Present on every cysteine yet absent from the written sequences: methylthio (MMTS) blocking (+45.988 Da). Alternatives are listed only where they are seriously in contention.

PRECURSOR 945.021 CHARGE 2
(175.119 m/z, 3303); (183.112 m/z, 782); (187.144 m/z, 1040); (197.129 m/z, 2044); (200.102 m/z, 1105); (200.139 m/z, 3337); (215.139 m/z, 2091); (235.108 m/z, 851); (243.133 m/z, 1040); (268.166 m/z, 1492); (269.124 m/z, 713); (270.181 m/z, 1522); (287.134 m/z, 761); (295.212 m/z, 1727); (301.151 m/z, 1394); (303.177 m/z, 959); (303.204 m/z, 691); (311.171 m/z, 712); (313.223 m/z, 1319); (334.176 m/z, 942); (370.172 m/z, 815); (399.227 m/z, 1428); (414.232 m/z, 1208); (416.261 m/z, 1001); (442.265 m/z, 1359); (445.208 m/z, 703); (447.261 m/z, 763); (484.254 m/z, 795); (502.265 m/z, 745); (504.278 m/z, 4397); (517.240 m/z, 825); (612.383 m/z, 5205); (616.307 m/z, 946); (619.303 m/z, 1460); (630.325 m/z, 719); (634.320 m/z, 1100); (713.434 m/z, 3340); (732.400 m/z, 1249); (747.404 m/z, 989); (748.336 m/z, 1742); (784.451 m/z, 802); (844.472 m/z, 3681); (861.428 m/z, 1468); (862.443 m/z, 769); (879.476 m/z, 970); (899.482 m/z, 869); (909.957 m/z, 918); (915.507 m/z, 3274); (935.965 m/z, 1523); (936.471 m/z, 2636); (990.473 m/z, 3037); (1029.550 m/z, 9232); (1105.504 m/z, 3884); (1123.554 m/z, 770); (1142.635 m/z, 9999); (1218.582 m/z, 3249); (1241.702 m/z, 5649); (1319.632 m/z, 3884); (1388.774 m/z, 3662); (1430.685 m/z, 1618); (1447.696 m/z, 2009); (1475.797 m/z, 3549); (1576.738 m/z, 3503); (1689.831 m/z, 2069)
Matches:
1. ITAQSFVINAMTPVLQR (very strong)
Modifications: none
Chemical formula: C84H141N23O24S
Share of listed intensity explained: 53%
Fragment assignments:
| m/z | ion |
|---|---|
| 175.119 | y1 |
| 187.144 | a2 |
| 197.129 | b2-18 |
| 200.102 | internal AQ |
| 215.139 | b2 |
| 235.108 | internal SF |
| 268.166 | b3-18 |
| 269.124 | internal AQS-18 |
| 287.134 | internal AQS |
| 301.151 | internal TAQ |
| 303.177 | y2 |
| 334.176 | internal SFV |
| 414.232 | b4 |
| 416.261 | y3 |
| 447.261 | internal SFVI |
| 612.383 | y5 |
| 630.325 | b6-18 |
| 713.434 | y6 |
| 747.404 | b7 |
| 844.472 | y7 |
| 879.476 | y16-18^2 |
| 915.507 | y8 |
| 1029.550 | y9 |
| 1142.635 | y10 |
| 1241.702 | y11 |
| 1388.774 | y12 |
| 1475.797 | y13 |
Likely interfering peptide: AKLEQTLDELEDSLER, charge 2, m/z 944.98; its peaks: b2 200.139, b3 313.223, b4 442.265, y4 504.278, y5 619.303, b7 784.451, y7 861.428, b8 899.482, y8 990.473, y9 1105.504, y10 1218.582, y11 1319.632, y12 1447.696, y13 1576.738

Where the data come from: The biological material was derived from Diaphorina citri. The study compares protein profiles of blue and non-blue (gray and yellow) color morphs of the Asian citrus psyllid, which differ in flight capacity and in how efficiently they transmit the Huanglongbing-associated bacterium. It also asks how infection with that bacterium changes the abundance of immunity-related proteins in each morph. The protein sample was treated with trypsin for digestion. The mass spectrometer used for acquisition was Q Exactive.